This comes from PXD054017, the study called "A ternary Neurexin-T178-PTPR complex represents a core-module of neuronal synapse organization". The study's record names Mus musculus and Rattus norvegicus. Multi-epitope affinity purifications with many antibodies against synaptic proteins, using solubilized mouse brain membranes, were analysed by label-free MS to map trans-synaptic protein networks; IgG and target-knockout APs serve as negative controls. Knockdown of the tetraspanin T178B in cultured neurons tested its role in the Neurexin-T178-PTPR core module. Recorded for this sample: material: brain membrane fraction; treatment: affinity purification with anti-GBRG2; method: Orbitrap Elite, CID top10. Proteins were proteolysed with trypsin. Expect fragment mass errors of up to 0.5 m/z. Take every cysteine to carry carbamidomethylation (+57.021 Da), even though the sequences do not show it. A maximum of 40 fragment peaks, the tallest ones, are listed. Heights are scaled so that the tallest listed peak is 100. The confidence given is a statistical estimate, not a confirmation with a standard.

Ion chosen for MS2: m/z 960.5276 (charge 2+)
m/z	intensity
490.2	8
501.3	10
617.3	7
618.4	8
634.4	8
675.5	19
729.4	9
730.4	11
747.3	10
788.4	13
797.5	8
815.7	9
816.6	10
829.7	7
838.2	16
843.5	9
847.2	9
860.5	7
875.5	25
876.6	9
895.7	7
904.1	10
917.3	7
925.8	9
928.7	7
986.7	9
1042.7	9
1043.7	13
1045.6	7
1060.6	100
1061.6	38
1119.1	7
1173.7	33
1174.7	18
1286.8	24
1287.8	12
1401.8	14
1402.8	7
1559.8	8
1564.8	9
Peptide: LNQYDLLGQSIGKETIK
Chance of being right: 0.99
Modified residues: none
Elemental formula: C85H142N22O28
Cleavages seen: 14 of 16
Neutral mass: 1919.041 Da
Assigned peaks:
y4	490.2
b4-H2O	501.3
b5-NH3	617.3
y5	618.4
b5	634.4
y6	675.5
b6-H2O	729.4
b6-NH3	730.4
b6	747.3
y7	788.4
b7-NH3	843.5
y15++	847.2
b7	860.5
y8	875.5
y8 M+1	876.6
y16++	904.1
b8	917.3
y10-H2O	1042.7
y10-NH3	1043.7
b9	1045.6
y10	1060.6
y10 M+1	1061.6
y11	1173.7
y11 M+1	1174.7
y12	1286.8
y12 M+1	1287.8
y13	1401.8
b14	1559.8
y14	1564.8